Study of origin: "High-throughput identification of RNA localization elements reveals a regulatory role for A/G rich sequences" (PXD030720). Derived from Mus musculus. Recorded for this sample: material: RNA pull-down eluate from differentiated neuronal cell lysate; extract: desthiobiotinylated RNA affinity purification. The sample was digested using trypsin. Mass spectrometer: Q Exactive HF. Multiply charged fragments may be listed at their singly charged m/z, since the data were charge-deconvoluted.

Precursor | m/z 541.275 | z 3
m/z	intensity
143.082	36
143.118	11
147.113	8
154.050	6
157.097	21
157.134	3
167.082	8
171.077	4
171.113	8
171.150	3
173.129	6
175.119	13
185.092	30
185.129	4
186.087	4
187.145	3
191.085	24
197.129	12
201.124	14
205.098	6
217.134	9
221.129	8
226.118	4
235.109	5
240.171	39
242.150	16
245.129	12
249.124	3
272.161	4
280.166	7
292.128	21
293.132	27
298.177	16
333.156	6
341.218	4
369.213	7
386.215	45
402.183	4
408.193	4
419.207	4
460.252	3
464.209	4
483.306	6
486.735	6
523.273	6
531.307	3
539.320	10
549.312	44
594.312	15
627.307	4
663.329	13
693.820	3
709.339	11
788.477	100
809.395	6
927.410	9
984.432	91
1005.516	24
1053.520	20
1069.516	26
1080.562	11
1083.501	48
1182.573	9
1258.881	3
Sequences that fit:
  PSIAAVVGSMDAHPNR (confident)
Elemental formula: C68H112N22O22S
Calculated monoisotopic mass: 1620.8042 Da
Bond coverage: 12 of 15
Protein match: Protein argonaute-2 (Ago2, Q8CJG0)
Residues: 610-625
Protein's organism: Mus musculus
Precursor neutral mass: 1620.803 Da
Residues whose order the peaks leave open: P1-S2, S9-M10, P14-N15
Explained peaks: y9 = 984.432; y10 = 1083.501; y3 = 386.215; b2 = 185.092; a2 = 157.097; b3 = 298.177; int. AAV = 242.150; y5 = 594.312; y1 = 175.119; y6 = 709.339; b6 = 539.320; y8 = 927.410; y11 = 1182.573; b2-H2O = 167.082; b3-H2O = 280.166; b4 = 369.213; y4 = 523.273; y8++ = 464.209; int. SIA = 272.161; a4 = 341.218; y12++ = 627.307